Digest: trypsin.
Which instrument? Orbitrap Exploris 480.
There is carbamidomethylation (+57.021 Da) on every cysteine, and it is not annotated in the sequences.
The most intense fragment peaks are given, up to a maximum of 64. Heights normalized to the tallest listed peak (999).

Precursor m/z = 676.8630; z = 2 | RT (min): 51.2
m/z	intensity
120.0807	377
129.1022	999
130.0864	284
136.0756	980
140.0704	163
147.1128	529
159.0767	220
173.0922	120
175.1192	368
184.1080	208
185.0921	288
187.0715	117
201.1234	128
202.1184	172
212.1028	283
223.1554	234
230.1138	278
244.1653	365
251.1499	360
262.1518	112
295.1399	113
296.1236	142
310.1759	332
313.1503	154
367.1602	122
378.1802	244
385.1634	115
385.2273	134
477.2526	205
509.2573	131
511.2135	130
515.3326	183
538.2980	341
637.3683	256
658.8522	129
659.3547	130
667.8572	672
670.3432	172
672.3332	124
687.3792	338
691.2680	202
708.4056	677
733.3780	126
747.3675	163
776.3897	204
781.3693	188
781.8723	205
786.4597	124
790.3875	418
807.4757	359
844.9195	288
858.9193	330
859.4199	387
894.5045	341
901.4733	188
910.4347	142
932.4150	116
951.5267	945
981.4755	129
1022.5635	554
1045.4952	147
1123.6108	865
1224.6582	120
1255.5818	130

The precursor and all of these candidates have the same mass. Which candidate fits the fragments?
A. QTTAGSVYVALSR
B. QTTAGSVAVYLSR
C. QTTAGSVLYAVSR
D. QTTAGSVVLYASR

Chosen: B (QTTAGSVAVYLSR).

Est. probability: 0.99
Ion assignments: 136.0756: immonium Y; 173.0922: internal TA; 175.1192: y(1); 201.1234: internal LS; 202.1184: a(2); 212.1028: b(2)-H2O; 230.1138: b(2); 262.1518: y(2); 313.1503: b(3)-H2O; 538.2980: y(4); 637.3683: y(5); 667.8572: precursor-H2O++; 708.4056: y(6); 807.4757: y(7); 894.5045: y(8); 951.5267: y(9); 1022.5635: y(10); 1123.6108: y(11); 1224.6582: y(12)